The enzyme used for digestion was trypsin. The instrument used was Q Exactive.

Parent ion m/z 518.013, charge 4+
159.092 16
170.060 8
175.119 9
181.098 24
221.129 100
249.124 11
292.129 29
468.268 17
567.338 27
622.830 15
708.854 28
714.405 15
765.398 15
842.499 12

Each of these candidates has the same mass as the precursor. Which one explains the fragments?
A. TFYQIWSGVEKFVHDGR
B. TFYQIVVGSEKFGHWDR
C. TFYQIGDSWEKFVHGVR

Select C (TFYQIGDSWEKFVHGVR). For the b and y ions, the match counts are 4 for A, 4 for B and 9 for C.

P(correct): 99%
Assigned peaks:
| m/z | ion |
|---|---|
| 221.13 | a2 |
| 292.13 | int. YQ |
| 708.85 | y12 2+ |
| 567.34 | y5 |
| 468.27 | y4 |
| 159.09 | immonium W |
| 714.41 | y6 |
| 622.83 | y10 2+ |
| 765.40 | y13 2+ |
| 842.50 | y7 |
| 249.12 | b2 |
| 175.12 | y1 |